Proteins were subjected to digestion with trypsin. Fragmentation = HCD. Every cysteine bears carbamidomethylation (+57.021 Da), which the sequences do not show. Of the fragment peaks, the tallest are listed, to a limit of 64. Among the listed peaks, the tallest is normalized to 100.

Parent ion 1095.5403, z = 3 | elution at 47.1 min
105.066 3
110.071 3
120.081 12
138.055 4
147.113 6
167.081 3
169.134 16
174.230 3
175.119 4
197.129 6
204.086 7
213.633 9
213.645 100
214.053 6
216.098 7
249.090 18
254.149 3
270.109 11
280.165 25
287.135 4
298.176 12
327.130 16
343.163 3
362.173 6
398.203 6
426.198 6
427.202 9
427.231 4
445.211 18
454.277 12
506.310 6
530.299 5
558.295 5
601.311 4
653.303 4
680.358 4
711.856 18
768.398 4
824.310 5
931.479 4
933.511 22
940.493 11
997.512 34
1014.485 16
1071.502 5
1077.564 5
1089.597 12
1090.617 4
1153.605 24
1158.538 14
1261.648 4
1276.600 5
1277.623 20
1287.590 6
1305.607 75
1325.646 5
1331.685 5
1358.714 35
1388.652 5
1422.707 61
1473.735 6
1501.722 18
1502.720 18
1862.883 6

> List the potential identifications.
1. SQAEDVRVEGSFPVTM(+15.99)LPGDGVGPELM(+15.99)HAVK - 0.99

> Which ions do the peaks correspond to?
imm(H) 110.07
imm(F) 120.08
y1 147.11
internal PV-CO 169.13
internal PV 197.13
b2 216.10
internal TM(+15.99) 249.09
internal VGP 254.15
b3-NH3 270.11
internal PVT-H2O 280.17
b3 287.14
internal PVT 298.18
internal PGDG 327.13
internal TM(+15.99)L 362.17
internal PGDGV 426.20
internal PVTM(+15.99) 445.21
y4 454.28
internal PVTM(+15.99)L 558.30
y5 601.31
b12(2+) 653.30
y14(2+) 711.86
y15(2+) 768.40
y9-CH4SO 933.51
y8 940.49
y9 997.51
b9 1014.49
b10 1071.50
y11-CH4SO 1089.60
y11 1153.61
b11 1158.54
y13-CH4SO 1261.65
b12-H2O 1287.59
b12 1305.61
y13 1325.65
y14-CH4SO 1358.71
y14 1422.71
a14 1473.74
b14 1501.72
b14 M+1 1502.72
b17 1862.88

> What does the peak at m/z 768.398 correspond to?
m/z 768.398 corresponds to y15(2+), i.e. the last 15 residues (LPGDGVGPELMHAVK), charge 2+.

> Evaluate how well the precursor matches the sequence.
The m/z should be 1095.5357 in theory, so the error is +4.2 ppm.

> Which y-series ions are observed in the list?
y1, y4, y5, y8, y9, y11, y13, y14 and y15.